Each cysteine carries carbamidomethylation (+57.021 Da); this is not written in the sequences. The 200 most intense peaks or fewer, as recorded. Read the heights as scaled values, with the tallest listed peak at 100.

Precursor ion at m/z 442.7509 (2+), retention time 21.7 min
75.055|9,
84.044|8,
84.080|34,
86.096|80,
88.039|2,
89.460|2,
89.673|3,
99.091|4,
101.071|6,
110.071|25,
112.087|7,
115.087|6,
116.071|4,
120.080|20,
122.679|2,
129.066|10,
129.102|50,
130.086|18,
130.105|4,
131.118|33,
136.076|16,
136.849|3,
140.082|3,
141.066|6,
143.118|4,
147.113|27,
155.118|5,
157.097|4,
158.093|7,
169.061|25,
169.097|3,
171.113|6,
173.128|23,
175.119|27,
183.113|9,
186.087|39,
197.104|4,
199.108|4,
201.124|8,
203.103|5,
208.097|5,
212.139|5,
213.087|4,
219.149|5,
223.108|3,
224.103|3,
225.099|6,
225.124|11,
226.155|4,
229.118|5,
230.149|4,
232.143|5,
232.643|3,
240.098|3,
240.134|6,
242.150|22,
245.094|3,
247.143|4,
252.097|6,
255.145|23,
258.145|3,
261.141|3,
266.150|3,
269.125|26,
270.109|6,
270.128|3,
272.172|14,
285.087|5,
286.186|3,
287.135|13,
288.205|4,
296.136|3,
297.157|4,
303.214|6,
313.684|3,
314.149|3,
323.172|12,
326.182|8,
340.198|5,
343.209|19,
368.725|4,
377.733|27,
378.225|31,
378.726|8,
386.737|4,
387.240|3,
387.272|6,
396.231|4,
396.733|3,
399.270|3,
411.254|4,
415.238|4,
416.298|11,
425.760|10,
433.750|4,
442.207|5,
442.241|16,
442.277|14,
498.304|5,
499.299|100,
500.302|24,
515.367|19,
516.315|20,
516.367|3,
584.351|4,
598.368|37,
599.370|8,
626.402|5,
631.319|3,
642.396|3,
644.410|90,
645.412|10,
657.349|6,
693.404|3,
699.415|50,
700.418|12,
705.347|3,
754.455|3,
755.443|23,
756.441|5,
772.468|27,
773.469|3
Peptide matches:
1) GQTVGVAPR 0.99
Calculated mass: 883.4876 Da; Bond coverage: 6 of 8; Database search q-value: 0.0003; Neutral mass: 883.487 Da; Stretches of unproven order: G1-Q2, G5-V6
What each peak is:
- y1, 175.119
- y2, 272.172
- y3, 343.209
- y5, 499.299
- y6, 598.368
- y7, 699.415
- b2, 186.087
- b3, 287.135
- y2-NH3, 255.145
- y3-NH3, 326.182
- b2-NH3, 169.061
- b3-H2O, 269.125
- b3-NH3, 270.109
- a2, 158.093
- precursor-H2O^2+, 433.750
- internal TVG-H2O, 240.134
- internal TVG, 258.145
- immonium Q-NH3, 84.044
- immonium Q, 101.071
- immonium R-NH3, 112.087
- b3-H2O iso1, 270.128
- y5 iso1, 500.302
- y6 iso1, 599.370
- y7 iso1, 700.418
Probably co-isolated: LQEVLRK [z=2] - y1 147.113, b2 242.150, y2 303.214, y3 416.298, y4 515.367, y5 644.410, y6 772.468

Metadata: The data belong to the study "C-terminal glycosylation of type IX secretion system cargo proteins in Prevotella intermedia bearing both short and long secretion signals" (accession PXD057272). Origin (species): Prevotella intermedia ATCC 25611 = DSM 20706. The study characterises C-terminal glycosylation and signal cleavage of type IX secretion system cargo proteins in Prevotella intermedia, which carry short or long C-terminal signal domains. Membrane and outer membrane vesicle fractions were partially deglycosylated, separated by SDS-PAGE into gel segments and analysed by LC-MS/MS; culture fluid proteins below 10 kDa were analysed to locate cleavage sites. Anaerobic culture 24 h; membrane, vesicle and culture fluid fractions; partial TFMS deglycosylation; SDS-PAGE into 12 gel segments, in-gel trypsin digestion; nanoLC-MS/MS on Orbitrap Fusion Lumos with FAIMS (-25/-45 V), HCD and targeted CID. Experimental condition: strain: ATCC 25611; medium: brain-heart infusion and tryptic soy broth with hemin, vitamin K and cysteine; time: 24 h growth. The proteins had been digested by trypsin. The mass spectrometer used for acquisition was Orbitrap Fusion Lumos.